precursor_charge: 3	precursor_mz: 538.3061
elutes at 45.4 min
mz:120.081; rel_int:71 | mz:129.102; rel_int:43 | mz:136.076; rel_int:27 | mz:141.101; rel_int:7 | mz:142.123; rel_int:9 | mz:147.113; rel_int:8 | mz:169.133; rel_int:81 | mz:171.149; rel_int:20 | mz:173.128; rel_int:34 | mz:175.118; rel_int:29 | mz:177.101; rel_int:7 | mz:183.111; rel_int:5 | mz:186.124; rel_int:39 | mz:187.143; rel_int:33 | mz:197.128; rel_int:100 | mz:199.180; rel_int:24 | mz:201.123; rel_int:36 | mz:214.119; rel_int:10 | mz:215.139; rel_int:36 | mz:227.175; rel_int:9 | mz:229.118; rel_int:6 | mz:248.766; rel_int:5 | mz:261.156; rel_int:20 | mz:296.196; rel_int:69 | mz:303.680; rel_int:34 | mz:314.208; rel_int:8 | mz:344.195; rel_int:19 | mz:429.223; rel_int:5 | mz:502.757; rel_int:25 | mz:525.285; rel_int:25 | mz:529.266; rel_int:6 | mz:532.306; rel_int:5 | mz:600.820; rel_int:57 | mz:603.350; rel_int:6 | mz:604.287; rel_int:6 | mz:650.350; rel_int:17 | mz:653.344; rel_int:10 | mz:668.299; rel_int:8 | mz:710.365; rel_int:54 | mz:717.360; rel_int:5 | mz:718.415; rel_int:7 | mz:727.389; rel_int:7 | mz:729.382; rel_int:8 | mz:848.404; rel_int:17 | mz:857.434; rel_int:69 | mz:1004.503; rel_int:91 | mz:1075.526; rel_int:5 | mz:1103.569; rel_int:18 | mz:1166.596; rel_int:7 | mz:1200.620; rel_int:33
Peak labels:
mz,ion
175.118,y1 +R
525.285,y5
653.344,y6 +Q
710.365,y7 +G
857.434,y8 +F
429.223,y8++
1004.503,y9 +F
502.757,y9++
1103.569,y10 +V
1200.620,y11 +P
600.820,y11++
650.350,y12++ +V
215.139,b2 +IT
314.208,b3 +V
197.128,b2-H2O
296.196,b3-H2O
187.143,a2
532.306,precursor-H2O+++
173.128,int. TV-CO
183.111,int. TV-H2O
201.123,int. TV
344.195,int. PVF
120.081,immonium F
Candidates, best first:
1) ITVVPVFFGQGGHVR - 99%
Mods: none; Error: +4.9 ppm; Backbone bonds with an ion: 10 of 14; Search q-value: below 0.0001; Measured neutral mass: 1611.896 Da

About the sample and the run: The analysed material came from Burkholderia sp. H5.7(2011). The protease used was trypsin. Instrument of acquisition: Q Exactive.